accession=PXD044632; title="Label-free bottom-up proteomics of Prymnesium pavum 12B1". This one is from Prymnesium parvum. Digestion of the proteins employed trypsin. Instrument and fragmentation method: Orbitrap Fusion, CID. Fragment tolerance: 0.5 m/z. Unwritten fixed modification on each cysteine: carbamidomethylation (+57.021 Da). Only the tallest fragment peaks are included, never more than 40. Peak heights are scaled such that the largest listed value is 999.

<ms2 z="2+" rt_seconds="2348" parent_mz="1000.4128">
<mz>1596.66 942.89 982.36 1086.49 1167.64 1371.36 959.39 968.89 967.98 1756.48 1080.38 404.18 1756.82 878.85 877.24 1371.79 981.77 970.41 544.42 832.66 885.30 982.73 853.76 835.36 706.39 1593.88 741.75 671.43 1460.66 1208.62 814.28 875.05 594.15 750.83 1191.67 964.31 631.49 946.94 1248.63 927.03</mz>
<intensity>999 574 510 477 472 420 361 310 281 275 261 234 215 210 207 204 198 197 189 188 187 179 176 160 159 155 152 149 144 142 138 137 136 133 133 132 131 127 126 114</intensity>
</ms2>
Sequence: DKCPQYQSCSDCLNPK, probability 99%
Calculated mass: 1998.8234 Da; Mass error: -6.2 ppm; Matched intensity: 38%; Bond coverage: 7 of 15; Protein match: Uncharacterized protein (AB1Y20_002485, A0AB34JAR8); Location: 18-33; Termini: one end was not made by the enzyme
Peak annotations: {"404.18": "b3", "631.49": "y5", "878.85": "y14^2 or b14^2", "942.89": "y15^2", "1080.38": "y9", "1167.64": "b9", "1208.62": "y10", "1371.36": "y11", "1596.66": "y13", "1756.48": "b14 or y14"}